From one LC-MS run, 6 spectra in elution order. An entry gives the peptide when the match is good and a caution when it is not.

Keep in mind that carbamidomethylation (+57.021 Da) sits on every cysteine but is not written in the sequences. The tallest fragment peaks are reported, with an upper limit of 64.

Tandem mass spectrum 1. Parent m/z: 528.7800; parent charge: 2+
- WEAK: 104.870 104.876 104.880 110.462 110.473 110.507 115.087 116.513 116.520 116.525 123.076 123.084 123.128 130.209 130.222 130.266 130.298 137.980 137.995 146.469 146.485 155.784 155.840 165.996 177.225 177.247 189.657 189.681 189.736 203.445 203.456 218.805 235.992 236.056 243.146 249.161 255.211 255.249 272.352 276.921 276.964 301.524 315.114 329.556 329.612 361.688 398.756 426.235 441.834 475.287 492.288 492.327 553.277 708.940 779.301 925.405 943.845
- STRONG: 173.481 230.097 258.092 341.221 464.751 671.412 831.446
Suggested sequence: AGPCPVTQVK, fairly high
Fragment assignments: int GPC at 315.114 | int PVTQ at 426.235 | y8 2+ at 464.751 | y4 at 475.287 | y6 at 671.412 | y7 at 831.446

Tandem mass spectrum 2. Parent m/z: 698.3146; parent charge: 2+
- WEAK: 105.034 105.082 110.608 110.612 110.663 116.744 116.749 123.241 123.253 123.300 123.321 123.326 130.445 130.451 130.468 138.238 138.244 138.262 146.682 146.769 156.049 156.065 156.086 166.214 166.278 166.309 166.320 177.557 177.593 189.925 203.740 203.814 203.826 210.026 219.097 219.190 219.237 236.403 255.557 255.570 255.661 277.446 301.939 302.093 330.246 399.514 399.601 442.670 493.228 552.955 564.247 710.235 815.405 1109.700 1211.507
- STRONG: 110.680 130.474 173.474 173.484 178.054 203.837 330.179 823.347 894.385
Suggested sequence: IASETAGAMGECAK, fairly high
Fragment assignments: y5 at 564.247 | y8 at 823.347 | y9 at 894.385 | y12 at 1211.507

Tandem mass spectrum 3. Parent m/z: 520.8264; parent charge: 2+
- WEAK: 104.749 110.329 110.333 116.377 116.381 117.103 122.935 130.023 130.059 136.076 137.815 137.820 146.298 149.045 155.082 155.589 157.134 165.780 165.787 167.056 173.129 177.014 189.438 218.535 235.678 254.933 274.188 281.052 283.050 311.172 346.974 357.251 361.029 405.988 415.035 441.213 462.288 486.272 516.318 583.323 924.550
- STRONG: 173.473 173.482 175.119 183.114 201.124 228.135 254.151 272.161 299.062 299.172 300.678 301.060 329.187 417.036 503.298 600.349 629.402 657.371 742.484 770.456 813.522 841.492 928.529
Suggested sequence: VQAIIIEVR, high
Fragment assignments: y1 at 175.119 | b2 at 228.135 | y2 at 274.188 | b3 at 299.172 | y8-H2O 2+ at 462.288 | y4 at 516.318 | y5 at 629.402 | y6 at 742.484 | y7 at 813.522 | y8-NH3 at 924.550
Further peaks fit a co-eluting peptide: LSALGPGGLTR (2+), giving b2 at 201.124 | b3 at 272.161 | y5 at 503.298 | y6 at 600.349 | y7 at 657.371 | y8 at 770.456 | y9 at 841.492 | y10 at 928.529

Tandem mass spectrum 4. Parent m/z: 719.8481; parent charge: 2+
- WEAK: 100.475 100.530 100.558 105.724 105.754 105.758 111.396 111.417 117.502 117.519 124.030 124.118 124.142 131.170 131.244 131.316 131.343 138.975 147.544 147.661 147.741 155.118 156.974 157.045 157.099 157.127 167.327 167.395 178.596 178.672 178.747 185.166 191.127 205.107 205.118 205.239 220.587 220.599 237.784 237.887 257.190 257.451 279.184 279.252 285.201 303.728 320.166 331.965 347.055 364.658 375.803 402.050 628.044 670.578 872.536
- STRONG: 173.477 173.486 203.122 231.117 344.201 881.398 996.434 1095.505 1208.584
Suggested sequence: VMLVDDEESFVR, fairly high
Fragment assignments: a2 at 203.122 | b2 at 231.117 | b3 at 344.201 | y7 at 881.398 | y8 at 996.434 | y9 at 1095.505 | y10 at 1208.584

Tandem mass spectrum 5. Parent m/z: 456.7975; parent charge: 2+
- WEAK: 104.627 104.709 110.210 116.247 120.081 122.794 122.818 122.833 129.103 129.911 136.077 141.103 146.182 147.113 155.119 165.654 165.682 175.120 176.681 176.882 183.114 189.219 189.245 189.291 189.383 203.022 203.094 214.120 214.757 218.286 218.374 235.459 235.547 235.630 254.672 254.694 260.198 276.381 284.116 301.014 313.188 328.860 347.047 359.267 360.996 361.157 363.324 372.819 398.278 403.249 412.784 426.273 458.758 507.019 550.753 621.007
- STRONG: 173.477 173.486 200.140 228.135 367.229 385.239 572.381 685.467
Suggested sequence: NILGGVVLK, high
Fragment assignments: y1-H2O at 129.103 | y1 at 147.113 | a2 at 200.140 | int GGV at 214.120 | b2 at 228.135 | y2 at 260.198 | int GGVV at 313.188 | y3 at 359.267 | y6 at 572.381 | y7 at 685.467

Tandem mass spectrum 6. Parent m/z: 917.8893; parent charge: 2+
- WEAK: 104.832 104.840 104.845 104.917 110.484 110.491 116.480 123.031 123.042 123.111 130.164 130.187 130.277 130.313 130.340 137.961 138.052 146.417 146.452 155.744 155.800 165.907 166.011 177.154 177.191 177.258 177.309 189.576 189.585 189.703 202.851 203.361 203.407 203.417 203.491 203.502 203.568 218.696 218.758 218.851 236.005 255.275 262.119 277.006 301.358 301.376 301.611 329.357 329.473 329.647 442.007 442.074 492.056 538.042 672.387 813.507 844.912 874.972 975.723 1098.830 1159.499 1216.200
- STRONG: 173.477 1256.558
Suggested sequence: FNMDAPGSFYTGGEGER, low
Fragment assignments: b2 at 262.119 | y11 at 1159.499 | y12 at 1256.558

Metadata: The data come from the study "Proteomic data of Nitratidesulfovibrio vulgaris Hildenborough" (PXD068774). The biological source of the sample is Nitratidesulfovibrio vulgaris str. Hildenborough. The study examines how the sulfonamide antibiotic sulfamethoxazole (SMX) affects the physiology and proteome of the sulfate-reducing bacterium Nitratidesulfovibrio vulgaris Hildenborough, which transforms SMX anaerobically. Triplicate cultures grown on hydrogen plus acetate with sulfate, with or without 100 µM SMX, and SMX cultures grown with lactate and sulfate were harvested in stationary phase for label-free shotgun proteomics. Sample details: strain: Hildenborough DSM 644; material: whole cell pellet; treatment: no sulfamethoxazole; dose: 0 µM; medium: hydrogen, acetate, sulfate; time: day 31, late stationary phase; extract: tryptic digest of crude extract. Peptides were generated by digestion with trypsin. The measurements used Orbitrap Fusion as the mass spectrometer and HCD for fragmentation.